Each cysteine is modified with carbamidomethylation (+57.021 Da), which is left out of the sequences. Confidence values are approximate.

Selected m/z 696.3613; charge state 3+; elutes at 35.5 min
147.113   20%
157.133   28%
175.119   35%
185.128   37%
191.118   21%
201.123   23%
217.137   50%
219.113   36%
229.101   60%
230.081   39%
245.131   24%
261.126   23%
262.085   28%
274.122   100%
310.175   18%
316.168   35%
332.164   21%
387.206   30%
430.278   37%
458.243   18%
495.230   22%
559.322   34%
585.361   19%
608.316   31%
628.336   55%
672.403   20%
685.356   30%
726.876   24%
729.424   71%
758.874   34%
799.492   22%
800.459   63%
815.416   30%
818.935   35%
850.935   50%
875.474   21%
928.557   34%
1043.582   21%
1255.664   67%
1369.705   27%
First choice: AAMLAIM[Oxidation]NPDDKAGLEAALR 99%
Mods: oxidation on M7 | Elemental formula: C88H151N25O29S2 | Matched intensity: 76% | Protein match: Electron transfer flavoprotein small subunit (carD, C7G574) | Residues: 28-47 | Protein's organism: Roseburia intestinalis | Order taken from the database: A1-M3, P9-D10, A17-L19
Peak labels:
274.122	b3
729.424	y7
1255.664	y12
800.459	y8
628.336	y12 2+
850.935	y16 2+
217.137	internal ML-CO
430.278	y4
185.128	internal LA
818.935	y16-CH4SO 2+
175.119	y1
316.168	internal AML
928.557	y9
559.322	y5
758.874	y14 2+
387.206	b4
685.356	y13 2+
815.416	y15 2+
262.085	internal M[Oxidation]N
157.133	internal LA-CO
1369.705	y13
245.131	internal ML
726.876	y14-CH4SO 2+
261.126	internal IM[Oxidation]
332.164	internal AIM[Oxidation]
1043.582	y10
672.403	y6
458.243	b5

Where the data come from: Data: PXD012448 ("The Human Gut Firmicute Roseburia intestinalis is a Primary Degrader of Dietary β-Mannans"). The sample was taken from Roseburia intestinalis L1-82. Recorded for this sample: strain: L1-82; genome: PRJNA30005; medium: YCFA with 0.5% acetylated galactoglucomannan; time: mid-exponential phase. The digesting enzyme was trypsin. Which instrument and fragmentation? Q Exactive and HCD.